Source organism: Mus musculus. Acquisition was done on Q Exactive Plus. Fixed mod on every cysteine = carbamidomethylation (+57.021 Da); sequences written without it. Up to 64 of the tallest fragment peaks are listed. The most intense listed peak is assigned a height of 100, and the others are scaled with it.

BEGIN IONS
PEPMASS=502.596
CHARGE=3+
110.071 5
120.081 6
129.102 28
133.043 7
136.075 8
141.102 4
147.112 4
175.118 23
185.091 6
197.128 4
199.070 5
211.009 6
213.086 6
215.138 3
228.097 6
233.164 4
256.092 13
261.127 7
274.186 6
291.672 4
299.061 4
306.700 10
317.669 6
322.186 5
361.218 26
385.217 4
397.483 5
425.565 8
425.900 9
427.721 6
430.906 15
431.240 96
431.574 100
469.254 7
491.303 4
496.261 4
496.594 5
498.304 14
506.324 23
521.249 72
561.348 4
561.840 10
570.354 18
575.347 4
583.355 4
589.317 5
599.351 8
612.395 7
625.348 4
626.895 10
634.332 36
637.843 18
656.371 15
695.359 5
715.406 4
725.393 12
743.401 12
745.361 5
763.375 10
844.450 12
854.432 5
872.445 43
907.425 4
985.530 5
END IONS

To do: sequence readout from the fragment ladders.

The neutral mass calculated from the precursor m/z 502.596 and charge 3+ is 1504.766 Da.

y series | from C-terminus | start H2O + H+ (19.018):
y1 175.118: +156.100 = R
y2 274.186: +99.068 = V
y3 361.218: +87.032 = S
y4 521.249: +160.031 = C(+57.02)
y5 634.332: +113.083 = L/I
y6 763.375: +129.043 = E
y8 907.425: +144.050 = a gap that could be G + S
Last y ion to MH+: 598.35 = an unassigned stretch

b series, read from the N-terminus, beginning at a proton (1.007):
b? 385.217: +384.210 = an unassigned stretch
b? 498.304: +113.087 = L/I
b? 599.351: +101.047 = T
b? 656.371: +57.020 = G
b? 743.401: +87.030 = S
b? 872.445: +129.044 = E
b? 985.530: +113.085 = L/I

Reading, N- to C-terminus: <gap 384.210>LTGSELCSVR (unresolved stretches are given as masses). L = Leu or Ile.

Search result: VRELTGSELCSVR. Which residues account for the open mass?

384.210 = VRE (calculated 384.212)
Total: 1504.767 Da calculated, 1504.766 Da from the precursor.

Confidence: firm
Peak annotations:
y1	175.12
y2	274.19
y3	361.22
y4	521.25
y4++	261.13
y5	634.33
y5++	317.67
y6	763.38
y8	907.43
b3	385.22
b4	498.30
b5	599.35
b6	656.37
b7	743.40
b8	872.45
b9	985.53
y6-H2O	745.36
b2-NH3++	120.08
b7-H2O	725.39
b8-H2O	854.43
b8-H2O++	427.72
a7	715.41
a8	844.45
p-H2O+++	496.59
internal LT-H2O	197.13
internal LT	215.14
imm C(cam)	133.04